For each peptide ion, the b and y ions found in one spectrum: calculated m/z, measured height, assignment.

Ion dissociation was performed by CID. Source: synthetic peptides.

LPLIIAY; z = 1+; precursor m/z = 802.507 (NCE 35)
253.118	10	y2
324.228	310	b3
366.202	30	y3
437.312	559	b4
479.286	40	y4
550.396	659	b5
592.370	40	y5
621.433	999	b6
689.423	70	y6

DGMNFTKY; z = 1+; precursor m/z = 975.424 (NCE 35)
304.096	20	b3
310.176	70	y2
411.224	150	y3
418.139	60	b4
558.292	110	y4
565.208	320	b5
666.255	390	b6
672.335	130	y5
794.350	190	b7
803.376	40	y6
860.397	999	y7

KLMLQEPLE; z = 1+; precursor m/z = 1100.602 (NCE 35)
358.197	60	y3
373.227	40	b3
486.311	50	b4
487.240	20	y4
614.369	110	b5
615.298	90	y5
728.383	40	y6
743.412	999	b6
840.465	60	b7
859.423	40	y7
953.549	529	b8
972.507	30	y8

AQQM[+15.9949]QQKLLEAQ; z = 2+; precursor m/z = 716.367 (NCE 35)
328.162	101	b3
347.156	22	y3
430.208	11	b7++
475.197	135	b4
543.292	45	b9++
552.790	79	y9++
573.324	22	y5
603.255	483	b5
607.814	123	b10++
616.819	56	y10++
643.332	965	b11++
680.848	56	y11++
701.419	11	y6
731.314	11	b6
829.478	999	y7
859.409	11	b7
957.536	101	y8
1085.577	45	b9
1214.620	22	b10
1285.657	123	b11

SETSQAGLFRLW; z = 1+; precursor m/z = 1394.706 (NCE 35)
474.282	10	y3
604.257	30	b6
621.351	50	y4
734.435	60	y5
774.363	10	b8
791.456	120	y6
862.493	60	y7
921.431	50	b9
990.552	50	y8
1077.584	799	y9
1178.632	999	y10
1190.616	310	b11
1307.674	40	y11

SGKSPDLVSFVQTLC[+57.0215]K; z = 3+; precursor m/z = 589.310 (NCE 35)
229.124	40	b5++
261.141	40	y4++
273.156	95	b3
286.637	27	b6++
307.143	324	y2
325.171	54	y5++
343.179	54	b7++
360.188	13	b4
374.705	67	y6++
392.714	257	b8++
420.228	257	y3
436.230	189	b9++
448.239	189	y7++
457.241	40	b5
491.755	635	y8++
509.764	122	b10++
521.275	513	y4
541.289	162	y9++
559.298	999	b11++
572.267	500	b6
597.831	13	y10++
623.327	540	b12++
649.334	716	y5
655.345	54	y11++
673.851	446	b13++
685.352	472	b7
703.871	81	y12++
730.393	823	b14++
747.387	54	y13++
748.402	661	y6
784.420	500	b8
810.409	594	b15++
811.435	526	y14++
839.945	67	y15++
871.452	149	b9
895.471	189	y7
982.503	472	y8
1018.520	108	b10
1081.571	40	y9
1117.589	40	b11

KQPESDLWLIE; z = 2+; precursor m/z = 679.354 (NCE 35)
257.161	20	b2
261.145	250	y2
374.229	70	y3
483.256	60	b4
492.743	80	b8++
549.285	789	b9++
560.308	90	y4
570.288	50	b5
605.827	999	b10++
685.315	20	b6
788.419	20	y6
798.399	130	b7
875.451	20	y7
984.479	370	b8
1097.563	849	b9
1101.546	150	y9
1210.647	100	b10

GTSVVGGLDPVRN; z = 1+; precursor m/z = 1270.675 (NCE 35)
485.283	999	y4
786.399	20	b9
827.437	10	y8
926.505	10	y9
982.520	20	b11
1025.574	20	y10
1112.606	40	y11
1138.621	390	b12
1213.654	20	y12

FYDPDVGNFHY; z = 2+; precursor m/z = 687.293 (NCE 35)
311.139	190	b2
319.140	20	y2
426.166	509	b3
466.208	30	y3
474.714	100	y8++
523.219	40	b4
532.228	300	y9++
580.251	30	y4
596.757	120	b10++
613.759	20	y10++
637.273	310	y5
638.246	110	b5
736.341	100	y6
737.314	220	b6
794.336	20	b7
851.368	50	y7
908.378	20	b8
948.421	999	y8
1055.447	10	b9
1063.448	599	y9
1192.506	20	b10
1226.511	20	y10

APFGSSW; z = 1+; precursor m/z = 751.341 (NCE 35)
292.129	160	y2
316.166	190	b3
373.187	180	b4
379.161	150	y3
436.183	50	y4
460.219	460	b5
547.251	519	b6
583.251	999	y5
680.304	20	y6

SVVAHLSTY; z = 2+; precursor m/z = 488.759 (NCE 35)
182.081	380	y1
187.108	310	b2
283.129	260	y2
286.176	120	b3
310.656	170	y5++
357.213	170	b4
370.161	30	y3
395.708	210	y7++
398.222	40	b8++
445.243	10	y8++
607.356	100	b6
620.304	50	y5
691.341	200	y6
694.388	310	b7
790.409	999	y7
795.436	440	b8

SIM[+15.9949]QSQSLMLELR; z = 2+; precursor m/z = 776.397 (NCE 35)
288.203	180	y2
348.159	40	b3
417.246	290	y3
476.217	40	b4
530.330	340	y4
563.249	70	b5
602.821	20	y10++
661.370	330	y5
676.339	999	y11++
691.308	100	b6
732.881	40	y12++
861.486	250	y7
891.424	90	b8
989.545	180	y8
1022.465	140	b9
1076.577	210	y9
1135.549	130	b10
1204.635	140	y10
1264.591	120	b11
1351.671	30	y11
1377.675	50	b12

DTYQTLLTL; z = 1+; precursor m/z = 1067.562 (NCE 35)
508.204	20	b4
560.365	20	y5
609.251	40	b5
688.424	20	y6
722.336	330	b6
835.420	919	b7
851.487	30	y7
936.467	999	b8